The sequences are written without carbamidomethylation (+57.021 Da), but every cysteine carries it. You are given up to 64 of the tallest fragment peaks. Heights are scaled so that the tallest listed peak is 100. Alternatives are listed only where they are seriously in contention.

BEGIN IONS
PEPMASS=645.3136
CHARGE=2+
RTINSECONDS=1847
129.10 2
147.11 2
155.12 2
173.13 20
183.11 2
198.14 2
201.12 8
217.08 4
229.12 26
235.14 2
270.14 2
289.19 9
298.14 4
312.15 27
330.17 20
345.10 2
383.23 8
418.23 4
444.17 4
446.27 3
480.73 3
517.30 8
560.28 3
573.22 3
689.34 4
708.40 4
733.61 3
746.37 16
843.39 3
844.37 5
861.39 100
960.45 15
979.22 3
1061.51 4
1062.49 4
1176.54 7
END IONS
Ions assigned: y1 = 147.11, y3 = 289.19, y4 = 418.23, y5 = 517.30, y7 = 689.34, y8 = 746.37, y9 = 861.39, y10 = 960.45, y10²⁺ = 480.73, y11 = 1061.51, y12 = 1176.54, b2 = 229.12, b3 = 330.17, y1-H2O = 129.10, y9-H2O = 843.39, y9-NH3 = 844.37, b3-H2O = 312.15, a2 = 201.12, internal DT = 217.08, internal N(+0.98)GGD = 345.10
Candidate peptides:
  IDTVN(+0.98)GGDVEAAK [0.99]
Mods: deamidation on N5 | Formula: C53H88N14O23 | Theoretical neutral mass: 1288.6147 Da | Explained intensity: 80% | Bond coverage: 10 of 12 | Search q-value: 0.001 | Precursor neutral mass: 1288.613 Da

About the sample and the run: Cleavage enzyme: trypsin. Fragment spectra were generated by HCD and measured on Q Exactive.